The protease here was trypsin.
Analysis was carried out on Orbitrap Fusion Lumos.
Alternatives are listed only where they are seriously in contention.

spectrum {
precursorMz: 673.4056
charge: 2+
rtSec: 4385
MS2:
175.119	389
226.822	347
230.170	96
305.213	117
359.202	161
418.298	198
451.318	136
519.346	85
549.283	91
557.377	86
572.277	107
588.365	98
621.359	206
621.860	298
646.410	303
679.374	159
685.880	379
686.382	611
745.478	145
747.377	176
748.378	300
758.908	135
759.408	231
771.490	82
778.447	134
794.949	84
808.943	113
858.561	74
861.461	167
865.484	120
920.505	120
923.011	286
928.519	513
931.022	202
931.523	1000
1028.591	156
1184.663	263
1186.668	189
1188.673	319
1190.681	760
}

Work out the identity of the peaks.
175.119,y1
305.213,intact tag
359.202,y3
418.298,b1
646.410,b3
745.478,b4
858.561,b5

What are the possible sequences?
[TMTpro]-LVEVLESPR
Estimated probability: 99%

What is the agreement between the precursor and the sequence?
Computed m/z 673.4042, giving +2.1 ppm error.

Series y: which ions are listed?
y1 and y3.